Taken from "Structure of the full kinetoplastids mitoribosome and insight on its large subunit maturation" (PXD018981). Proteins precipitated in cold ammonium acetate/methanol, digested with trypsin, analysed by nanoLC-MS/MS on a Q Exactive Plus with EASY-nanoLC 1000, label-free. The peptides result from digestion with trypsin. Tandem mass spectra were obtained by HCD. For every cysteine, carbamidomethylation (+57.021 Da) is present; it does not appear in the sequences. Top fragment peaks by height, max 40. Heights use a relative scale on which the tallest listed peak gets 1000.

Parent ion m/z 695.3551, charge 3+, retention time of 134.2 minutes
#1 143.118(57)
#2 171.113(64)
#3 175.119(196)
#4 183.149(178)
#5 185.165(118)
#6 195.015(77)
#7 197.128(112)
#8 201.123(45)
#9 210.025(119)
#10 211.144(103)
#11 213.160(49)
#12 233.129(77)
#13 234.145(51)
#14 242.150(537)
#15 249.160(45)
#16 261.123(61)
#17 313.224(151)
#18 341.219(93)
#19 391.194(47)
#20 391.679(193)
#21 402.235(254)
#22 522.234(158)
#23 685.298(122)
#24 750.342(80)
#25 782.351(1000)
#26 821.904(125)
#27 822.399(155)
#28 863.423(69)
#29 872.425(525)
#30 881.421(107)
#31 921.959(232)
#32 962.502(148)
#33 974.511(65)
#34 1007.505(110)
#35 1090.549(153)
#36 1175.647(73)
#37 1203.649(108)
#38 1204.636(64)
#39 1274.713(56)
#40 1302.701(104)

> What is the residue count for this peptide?
Peptide length = 18 residues.

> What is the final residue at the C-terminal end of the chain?
Arginine, written R.

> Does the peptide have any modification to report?
Modifications to report: none.

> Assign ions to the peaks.
- int(GL-CO), 143.118
- int(GL), 171.113
- y1, 175.119
- int(LV-CO), 185.165
- int(VP), 197.128
- int(VT), 201.123
- int(LV), 213.160
- int(PY-CO), 233.129
- b3, 242.150
- int(PY), 261.123
- a4, 313.224
- b4, 341.219
- y3, 391.194
- y6^2+, 391.679
- y4, 522.234
- y5, 685.298
- y6, 782.351
- y13^2+, 821.904
- y13^2+ M+1, 822.399
- y14^2+, 872.425
- y7, 881.421
- y15^2+, 921.959
- b10, 1090.549
- a11, 1175.647
- b11, 1203.649
- a12, 1274.713
- b12, 1302.701

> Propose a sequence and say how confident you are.
AGLVTSFEREIVPYMSER (0.99)

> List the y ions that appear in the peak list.
y1, y3, y4, y5, y6, y7, y13, y14 and y15.